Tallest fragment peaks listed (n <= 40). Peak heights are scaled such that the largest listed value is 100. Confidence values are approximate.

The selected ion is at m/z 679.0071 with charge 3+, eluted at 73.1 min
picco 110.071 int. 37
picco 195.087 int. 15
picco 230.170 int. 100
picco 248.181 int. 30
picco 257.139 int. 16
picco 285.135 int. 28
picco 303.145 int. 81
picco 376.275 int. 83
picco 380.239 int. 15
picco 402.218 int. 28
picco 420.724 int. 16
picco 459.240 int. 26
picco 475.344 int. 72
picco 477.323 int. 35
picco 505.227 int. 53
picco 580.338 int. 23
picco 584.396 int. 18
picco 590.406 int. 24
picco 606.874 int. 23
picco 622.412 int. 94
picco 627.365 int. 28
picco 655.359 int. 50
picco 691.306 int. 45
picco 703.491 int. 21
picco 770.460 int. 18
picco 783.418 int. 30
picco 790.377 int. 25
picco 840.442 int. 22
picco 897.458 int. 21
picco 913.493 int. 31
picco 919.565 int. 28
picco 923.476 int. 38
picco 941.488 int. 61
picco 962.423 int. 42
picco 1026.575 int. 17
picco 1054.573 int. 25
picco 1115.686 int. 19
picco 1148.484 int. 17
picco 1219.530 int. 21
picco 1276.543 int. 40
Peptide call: (+229.16)-C(+57.02)DWVGDEGAGHFVK(+229.16), probability 99%
Mods: a TMT 6/10/11-plex tag on the N-terminus, carbamidomethylation on C1 and a TMT 6/10/11-plex tag on K14
Chemical formula: C85[13C]8H137N21[15N]2O26S
Calculated mass: 2034.0035 Da
Error: -2.0 ppm
Intensity explained: 45%
From protein: 6-phosphogluconate dehydrogenase, decarboxylating (Pgd, Q9DCD0)
Taxon: Mus musculus
Measured neutral mass: 2033.999 Da
Specificity: one end was not made by the enzyme
Order not shown by the fragments: C1-D2, G5-D6, E7-G8
Matched peaks: imm(H) (110.071), whole tag (230.170), y1 (376.275), y4++ (380.239), y2 (475.344), b2 (505.227), y3 (622.412), b3 (691.306), b4 (790.377), b6 (962.423), b8 (1148.484), b9 (1219.530), b10 (1276.543)

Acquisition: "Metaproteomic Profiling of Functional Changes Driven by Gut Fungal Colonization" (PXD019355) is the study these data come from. Material from Mus musculus was analysed. Gnotobiotic mice were colonized with a bacterial consortium, a fungal consortium, both, or kept germ-free to study how gut fungi change the host proteome. Jejunal tissue was analysed with TMT 6-plex labelling, with several samples mixed in each run. The sample: material: jejunal tissue. Protease for the digest: trypsin. Spectra from Orbitrap Fusion Lumos, fragmentation method HCD.